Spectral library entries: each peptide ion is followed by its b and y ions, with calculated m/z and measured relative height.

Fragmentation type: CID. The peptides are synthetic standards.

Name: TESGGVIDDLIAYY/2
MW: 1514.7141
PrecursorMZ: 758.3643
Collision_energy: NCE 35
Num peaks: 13
345.1445 231 y2
416.1816 184 y3
529.2657 92 y4
531.2409 123 b6
642.3497 15 y5
644.3250 154 b7
872.4036 138 y7
874.3788 31 b9
985.4877 184 y8
987.4630 123 b10
1100.5470 538 b11
1171.5841 999 b12
1334.6475 338 b13

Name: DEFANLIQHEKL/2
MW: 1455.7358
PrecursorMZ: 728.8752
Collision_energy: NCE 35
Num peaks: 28
245.0768 290 b2
260.1969 170 y2
384.2242 20 y6++
389.2395 150 y3
392.1452 390 b3
440.7662 10 y7++
463.1823 200 b4
497.7876 120 y8++
526.2984 759 y4
533.3062 130 y9++
534.7591 20 b9++
577.2253 160 b5
599.2804 80 b10++
606.8404 999 y10++
654.3569 819 y5
663.3279 210 b11++
671.3617 599 y11++
690.3093 659 b6
767.4410 959 y6
803.3934 270 b7
880.5251 460 y7
931.4520 110 b8
994.5680 779 y8
1065.6051 460 y9
1068.5109 290 b9
1197.5535 659 b10
1212.6736 140 y10
1325.6484 20 b11

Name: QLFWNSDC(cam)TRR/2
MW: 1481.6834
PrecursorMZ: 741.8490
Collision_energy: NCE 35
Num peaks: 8
389.2183 182 b3
575.2977 182 b4
592.2984 999 y4
677.8197 272 y10++
689.3406 182 b5
707.3253 91 y5
891.3995 454 b7
1308.5790 182 b10

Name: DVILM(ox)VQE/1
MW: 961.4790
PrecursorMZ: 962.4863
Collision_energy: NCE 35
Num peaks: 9
328.1867 20 b3
375.1874 70 y3
441.2708 20 b4
522.2228 140 y4
588.3062 410 b5
635.3069 200 y5
687.3746 999 b6
748.3909 150 y6
815.4332 360 b7

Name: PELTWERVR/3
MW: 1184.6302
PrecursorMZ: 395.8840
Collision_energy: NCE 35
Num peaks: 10
175.1190 30 y1
215.6479 30 y3++
227.1026 100 b2
340.1867 20 b3
373.2088 40 y5++
423.7327 90 y6++
430.2885 20 y3
456.7323 20 b7++
480.2747 999 y7++
544.7960 529 y8++

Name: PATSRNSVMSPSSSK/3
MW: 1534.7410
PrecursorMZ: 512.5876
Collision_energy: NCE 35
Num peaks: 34
169.0972 90 b2
234.1448 30 y2
253.1345 30 y5++
257.1426 20 b5++
270.1448 30 b3
296.6505 40 y6++
314.1641 40 b6++
321.1768 20 y3
357.1768 20 b4
357.6801 160 b7++
362.1707 50 y7++
407.2143 220 b8++
408.2089 60 y4
411.7049 30 y8++
455.2209 110 y9++
472.7346 90 b9++
505.2617 300 y5
564.7770 20 b11++
590.2930 50 y11++
592.2937 310 y6
608.2930 50 b12++
627.3209 50 b6
633.8090 200 y12++
651.8090 20 b13++
684.3328 999 y13++
695.3250 60 b14++
714.3529 70 b7
719.8514 839 y14++
723.3342 619 y7
813.4213 110 b8
822.4026 30 y8
909.4346 20 y9
944.4619 20 b9
1031.4939 20 b10

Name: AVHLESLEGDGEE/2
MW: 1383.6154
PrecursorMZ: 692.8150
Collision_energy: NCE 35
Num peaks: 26
277.1030 20 y2
308.1717 20 b3
334.1245 70 y3
421.2558 30 b4
440.2322 20 b8++
449.1514 50 y4
468.7429 20 b9++
506.1729 300 y5
526.2563 70 b10++
550.2984 240 b5
554.7671 110 b11++
607.7622 20 y11++
619.2884 999 b12++
635.2155 280 y6
637.3304 100 b6
657.2964 30 y12++
748.2996 70 y7
750.4145 210 b7
835.3316 130 y8
879.4570 769 b8
936.4785 150 b9
964.3742 20 y9
1051.5055 400 b10
1077.4583 20 y10
1108.5270 150 b11
1237.5696 270 b12

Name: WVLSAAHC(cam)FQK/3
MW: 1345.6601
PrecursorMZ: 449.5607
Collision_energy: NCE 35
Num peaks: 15
286.1550 180 b2
360.1683 50 y5++
383.2057 20 b7++
395.6869 30 y6++
399.2391 20 b3
422.2398 10 y3
431.2054 60 y7++
474.7214 240 y8++
531.2635 999 y9++
536.7553 10 b9++
580.7977 519 y10++
582.2704 130 y4
600.7845 20 b10++
719.3293 20 y5
948.4356 30 y8

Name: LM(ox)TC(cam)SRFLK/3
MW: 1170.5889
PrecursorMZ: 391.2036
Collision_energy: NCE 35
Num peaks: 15
130.6021 30 y2++
147.1128 40 y1
261.1267 70 b2
325.7029 40 y5++
362.1744 10 b3
383.1727 30 b6++
405.7182 50 y6++
456.2420 999 y7++
456.7069 450 b7++
513.2490 110 b8++
522.2051 130 b4
529.7597 500 y8++
650.3984 10 y5
765.3382 30 b6
912.4066 20 b7

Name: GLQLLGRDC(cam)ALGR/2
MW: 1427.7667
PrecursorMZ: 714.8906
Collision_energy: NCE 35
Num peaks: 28
232.1404 30 y2
299.1714 110 b3
345.2245 50 y3
346.1632 10 y6++
412.2554 70 b4
416.2616 30 y4
424.2138 30 y7++
427.2481 20 b8++
452.7245 30 y8++
507.2635 20 b9++
509.2665 30 y9++
525.3395 40 b5
542.7820 20 b10++
565.8086 30 y10++
576.2922 889 y5
582.3610 30 b6
627.8348 20 b12++
629.8379 150 y11++
686.3799 90 y12++
691.3192 170 y6
738.4621 80 b7
853.4890 999 b8
904.4418 30 y8
1013.5197 50 b9
1017.5258 20 y9
1084.5568 110 b10
1197.6409 120 b11
1254.6624 150 b12

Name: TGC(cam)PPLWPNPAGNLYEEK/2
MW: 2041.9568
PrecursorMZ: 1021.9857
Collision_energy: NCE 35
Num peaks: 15
568.2613 10 y4
626.2966 80 b6
681.3454 10 y5
795.3883 50 y6
812.3760 330 b7
852.4098 30 y7
862.9358 999 y15++
942.9511 80 y16++
1134.5426 10 y10
1191.5615 10 b11
1231.5953 529 y11
1417.6747 200 y12
1627.8115 20 y14
1638.7733 10 b15
1724.8643 20 y15